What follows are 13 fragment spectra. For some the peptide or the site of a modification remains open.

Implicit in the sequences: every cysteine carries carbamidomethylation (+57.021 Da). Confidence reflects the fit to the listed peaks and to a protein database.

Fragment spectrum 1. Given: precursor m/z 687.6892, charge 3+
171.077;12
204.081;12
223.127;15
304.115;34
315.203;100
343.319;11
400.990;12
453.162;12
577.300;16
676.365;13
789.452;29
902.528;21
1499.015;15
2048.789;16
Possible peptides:
1. STDLSPDWSGIILVFDPAK - 0.90
Mods: none
Formula: C95H145N21O30
Measured neutral mass: 2060.046 Da
Peak assignments: 315.203 is y3 +PAK; 577.300 is y5 +FD; 676.365 is y6 +V; 789.452 is y7 +L; 902.528 is y8 +I; 304.115 is b3 +STD; 171.077 is b2-H2O

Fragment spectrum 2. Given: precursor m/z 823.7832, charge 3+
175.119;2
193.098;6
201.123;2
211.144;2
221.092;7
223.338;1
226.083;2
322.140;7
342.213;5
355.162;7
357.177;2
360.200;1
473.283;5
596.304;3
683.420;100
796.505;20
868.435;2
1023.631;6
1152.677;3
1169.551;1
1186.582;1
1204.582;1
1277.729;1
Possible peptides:
1. GYTPEQLQSLSIENLLPLLNAR - 0.90
Mods: none
Formula: C110H181N29O35
Measured neutral mass: 2468.328 Da
Peak assignments: 175.119 is y1 +R; 360.200 is y3 +NA; 473.283 is y4 +L; 683.420 is y6 +PL; 342.213 is y6++; 796.505 is y7 +L; 1023.631 is y9 +NL; 1152.677 is y10 +E; 221.092 is b2 +GY; 322.140 is b3 +T; 1204.582 is b11; 1186.582 is b11-H2O; 193.098 is a2; 201.123 is int SL; 211.144 is int LP; 355.162 is int PEQ; 357.177 is int IEN; 596.304 is int PEQLQ

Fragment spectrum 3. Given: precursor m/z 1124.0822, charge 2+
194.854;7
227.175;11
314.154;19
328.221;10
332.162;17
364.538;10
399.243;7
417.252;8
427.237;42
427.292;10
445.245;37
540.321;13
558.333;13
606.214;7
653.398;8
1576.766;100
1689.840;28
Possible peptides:
1. VMTIILPGEQVASIEEFEGGK - 0.60
Measured neutral mass: 2246.150 Da
Peak assignments: 1576.766 is y15; 1689.840 is y16 +L; 332.162 is b3 +VMT; 445.245 is b4 +I; 558.333 is b5 +I; 314.154 is b3-H2O; 427.237 is b4-H2O; 540.321 is b5-H2O; 653.398 is b6-H2O; 417.252 is a4; 227.175 is int II; 328.221 is int TII

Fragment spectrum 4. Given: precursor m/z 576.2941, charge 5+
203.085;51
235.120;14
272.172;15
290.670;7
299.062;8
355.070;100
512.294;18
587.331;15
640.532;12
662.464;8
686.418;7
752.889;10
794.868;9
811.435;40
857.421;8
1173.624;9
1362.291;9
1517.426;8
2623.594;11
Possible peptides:
1. MAVDDERGAIINAQGYPHKGLEHTVR - 0.60
Measured neutral mass: 2876.434 Da
Peak assignments: 512.294 is y4; 811.435 is y7 +GLE; 587.331 is y10++ +PHK; 1173.624 is y21++; 203.085 is b2 +MA; 752.889 is y13-NH3++

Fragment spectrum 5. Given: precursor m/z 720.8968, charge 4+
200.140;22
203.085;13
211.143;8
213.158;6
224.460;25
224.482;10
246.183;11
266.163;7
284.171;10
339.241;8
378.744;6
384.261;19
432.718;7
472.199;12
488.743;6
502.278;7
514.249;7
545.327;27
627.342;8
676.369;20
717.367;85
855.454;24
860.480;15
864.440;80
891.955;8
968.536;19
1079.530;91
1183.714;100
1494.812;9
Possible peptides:
1. MAQNIIEREGLENAKPILAIMGIEVK - 0.60
Measured neutral mass: 2879.558 Da
Peak assignments: 246.183 is y2 +VK; 545.327 is y5 +GIE; 676.369 is y6 +M; 860.480 is y8 +AI; 1183.714 is y11 +PIL; 203.085 is b2 +MA; 339.241 is int KPI

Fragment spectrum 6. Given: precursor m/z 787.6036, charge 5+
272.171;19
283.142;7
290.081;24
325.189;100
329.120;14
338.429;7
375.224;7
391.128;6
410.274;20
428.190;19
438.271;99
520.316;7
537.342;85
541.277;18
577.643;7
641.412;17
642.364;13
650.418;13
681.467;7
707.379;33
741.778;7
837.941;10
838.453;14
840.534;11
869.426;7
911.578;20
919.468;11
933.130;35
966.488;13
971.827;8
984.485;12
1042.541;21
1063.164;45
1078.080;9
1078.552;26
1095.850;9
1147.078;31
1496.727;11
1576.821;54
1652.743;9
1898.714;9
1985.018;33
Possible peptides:
1. VIPINLVCETGMTDVHAVFYVYENEEAAKKQLPR - 0.90
Mods: only the fixed ones
Formula: C176H277N45O53S2
Measured neutral mass: 3932.982 Da
Peak assignments: 272.171 is y2 +PR; 641.412 is y5 +KQL; 840.534 is y7 +AK; 911.578 is y8 +A; 642.364 is y11++ +NEE; 837.941 is y14++ +VYE; 919.468 is y15++ +Y; 1985.018 is y16 +F; 1042.541 is y17++ +V; 1078.080 is y18++ +A; 537.342 is b5; 650.418 is b6 +L; 984.485 is y16-NH3++; 520.316 is b5-NH3; 966.488 is b18-H2O++; 325.189 is int PIN; 391.128 is int CET; 438.271 is int IPIN

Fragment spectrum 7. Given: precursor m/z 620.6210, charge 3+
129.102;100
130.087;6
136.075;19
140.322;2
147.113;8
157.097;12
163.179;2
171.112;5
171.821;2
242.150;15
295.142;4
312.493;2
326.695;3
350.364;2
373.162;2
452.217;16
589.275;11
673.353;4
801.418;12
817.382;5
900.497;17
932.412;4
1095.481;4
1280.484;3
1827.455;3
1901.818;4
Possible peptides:
1. GVSTKEYYDDIHSSMK - 0.90
Mods: none
Formula: C80H122N20O29S
Measured neutral mass: 1858.841 Da
Peak assignments: 147.113 is y1 +K; 452.217 is y4 +SSM; 589.275 is y5 +H; 295.142 is y5++; 817.382 is y7 +DI; 932.412 is y8 +D; 1095.481 is y9 +Y; 157.097 is b2 +GV; 130.087 is y1-NH3; 129.102 is a2; 136.075 is imm(Y)

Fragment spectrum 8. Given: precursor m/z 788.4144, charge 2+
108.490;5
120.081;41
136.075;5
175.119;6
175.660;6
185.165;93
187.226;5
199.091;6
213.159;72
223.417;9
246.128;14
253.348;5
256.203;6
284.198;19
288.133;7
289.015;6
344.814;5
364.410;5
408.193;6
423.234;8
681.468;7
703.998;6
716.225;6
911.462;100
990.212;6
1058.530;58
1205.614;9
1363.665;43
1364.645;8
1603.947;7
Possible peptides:
1. VIASFFPLYDFTR - 0.99
Mods: none
Formula: C78H110N16O19
Measured neutral mass: 1574.814 Da
Peak assignments: 175.119 is y1 +R; 423.234 is y3 +FT; 911.462 is y7; 1058.530 is y8 +F; 1205.614 is y9 +F; 1363.665 is y11 +AS; 213.159 is b2 +VI; 284.198 is b3 +A; 185.165 is a2; 256.203 is a3; 120.081 is imm(F); 136.075 is imm(Y)

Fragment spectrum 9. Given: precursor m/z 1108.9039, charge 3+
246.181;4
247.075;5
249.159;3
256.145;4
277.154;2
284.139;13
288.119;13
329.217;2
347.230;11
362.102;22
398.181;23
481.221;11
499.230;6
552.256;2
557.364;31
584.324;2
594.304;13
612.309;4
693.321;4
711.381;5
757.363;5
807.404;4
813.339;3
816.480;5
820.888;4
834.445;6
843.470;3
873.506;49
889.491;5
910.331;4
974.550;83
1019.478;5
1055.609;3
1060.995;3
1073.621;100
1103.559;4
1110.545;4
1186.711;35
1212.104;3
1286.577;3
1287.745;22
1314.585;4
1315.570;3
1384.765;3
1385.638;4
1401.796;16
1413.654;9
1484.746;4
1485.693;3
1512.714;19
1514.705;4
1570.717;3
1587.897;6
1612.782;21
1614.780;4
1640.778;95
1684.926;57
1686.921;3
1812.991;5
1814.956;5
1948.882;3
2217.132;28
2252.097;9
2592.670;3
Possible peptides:
1. DMDYGGRDKYLVVGAPWNTIVTGGTTPITVK - 0.99
Mods: none
Formula: C149H234N38O46S
Measured neutral mass: 3323.690 Da
Peak assignments: 246.181 is y2 +VK; 347.230 is y3 +T; 557.364 is y5 +PI; 816.480 is y8 +GTT; 873.506 is y9 +G; 974.550 is y10 +T; 1073.621 is y11 +V; 1186.711 is y12 +I; 1287.745 is y13 +T; 1401.796 is y14 +N; 1587.897 is y15 +W; 1684.926 is y16 +P; 1812.991 is y18 +GA; 247.075 is b2 +DM; 362.102 is b3 +D; 910.331 is b8; 1314.585 is b11 +KYL; 1413.654 is b12 +V; 1512.714 is b13 +V; 1640.778 is b15 +GA; 820.888 is b15++; 1019.478 is b18++ +PWN; 2252.097 is b20 +TI; 329.217 is y3-H2O; 1055.609 is y11-H2O; 1384.765 is y14-NH3; 834.445 is y16-NH3++; 1060.995 is b19-H2O++; 1286.577 is a11; 1612.782 is a15; 249.159 is int YL-CO; 256.145 is int PW-CO; 277.154 is int YL; 284.139 is int PW; 398.181 is int PWN; 499.230 is int PWNT; 711.381 is int PWNTIV

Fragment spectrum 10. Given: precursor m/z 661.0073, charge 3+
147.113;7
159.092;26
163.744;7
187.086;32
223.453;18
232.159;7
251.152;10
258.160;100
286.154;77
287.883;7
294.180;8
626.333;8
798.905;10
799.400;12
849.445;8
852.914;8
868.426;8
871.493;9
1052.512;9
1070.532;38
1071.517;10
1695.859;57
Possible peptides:
1. VWVFEHLTTDKETTFK - 0.90
Mods: none
Formula: C93H137N21O27
Measured neutral mass: 1980.000 Da
Peak assignments: 147.113 is y1 +K; 294.180 is y2 +F; 1070.532 is y9; 798.905 is y13++; 1695.859 is y14 +V; 286.154 is b2 +VW; 1052.512 is y9-H2O; 258.160 is a2; 251.152 is int HL; 159.092 is imm(W); 799.400 is y13++ iso1

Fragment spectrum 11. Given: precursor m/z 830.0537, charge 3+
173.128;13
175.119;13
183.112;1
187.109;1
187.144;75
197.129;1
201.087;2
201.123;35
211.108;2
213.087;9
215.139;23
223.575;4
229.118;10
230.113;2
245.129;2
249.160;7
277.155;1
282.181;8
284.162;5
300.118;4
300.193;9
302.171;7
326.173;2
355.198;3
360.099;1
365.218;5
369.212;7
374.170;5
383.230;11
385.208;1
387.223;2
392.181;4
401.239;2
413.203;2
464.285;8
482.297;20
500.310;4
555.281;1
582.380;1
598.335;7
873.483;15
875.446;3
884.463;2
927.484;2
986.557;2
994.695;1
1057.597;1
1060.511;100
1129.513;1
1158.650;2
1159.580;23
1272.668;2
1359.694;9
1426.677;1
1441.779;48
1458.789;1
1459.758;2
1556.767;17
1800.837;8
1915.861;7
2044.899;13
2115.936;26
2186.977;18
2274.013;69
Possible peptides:
1. TLSAAEDEDIWMELQYFRDR - 0.90
Mods: none
Formula: C109H162N28O37S
Measured neutral mass: 2487.139 Da
Peak assignments: 175.119 is y1 +R; 1556.767 is y11; 1800.837 is y13 +ED; 1915.861 is y14 +D; 2044.899 is y15 +E; 2115.936 is y16 +A; 2186.977 is y17 +A; 2274.013 is y18 +S; 215.139 is b2 +TL; 302.171 is b3 +S; 197.129 is b2-H2O; 284.162 is b3-H2O; 355.198 is b4-H2O; 555.281 is b6-H2O; 187.144 is a2; 173.128 is int LS-CO; 183.112 is int LS-H2O; 201.087 is int AE; 201.123 is int LS; 229.118 is int DI; 230.113 is int SAA

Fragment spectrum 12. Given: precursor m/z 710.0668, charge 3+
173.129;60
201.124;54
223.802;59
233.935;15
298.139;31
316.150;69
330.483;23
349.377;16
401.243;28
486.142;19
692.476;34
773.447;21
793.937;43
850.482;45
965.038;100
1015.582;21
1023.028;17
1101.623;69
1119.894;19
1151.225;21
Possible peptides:
1. VTDIIDELKSLQDELIRK - 0.90
Mods: none
Formula: C93H162N24O32
Measured neutral mass: 2127.179 Da
Peak assignments: 773.447 is y6; 1101.623 is y9 +SLQ; 793.937 is y13++; 850.482 is y14++ +I; 201.124 is b2 +VT; 316.150 is b3 +D; 298.139 is b3-H2O; 173.129 is a2

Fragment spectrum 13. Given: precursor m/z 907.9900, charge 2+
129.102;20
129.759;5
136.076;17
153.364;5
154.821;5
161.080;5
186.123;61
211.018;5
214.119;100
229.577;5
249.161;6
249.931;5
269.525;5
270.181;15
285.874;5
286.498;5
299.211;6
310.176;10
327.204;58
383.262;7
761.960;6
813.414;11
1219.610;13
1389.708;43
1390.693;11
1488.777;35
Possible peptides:
1. NVIVGLDYKDIFQYK - 0.90
Mods: none
Formula: C86H131N19O24
Measured neutral mass: 1813.965 Da
Peak assignments: 310.176 is y2 +YK; 813.414 is y6; 1219.610 is y9 +DYK; 1389.708 is y11 +GL; 1488.777 is y12 +V; 214.119 is b2 +NV; 327.204 is b3 +I; 129.102 is y1-H2O; 186.123 is a2; 299.211 is a3; 270.181 is int IVG; 136.076 is imm(Y)

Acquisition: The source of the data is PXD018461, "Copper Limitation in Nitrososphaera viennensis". Origin (species): Nitrososphaera viennensis EN76. Digestion was done with trypsin. What were the spectra measured on? Q Exactive Plus. The software merged each recognised isotope cluster into one peak at charge 1.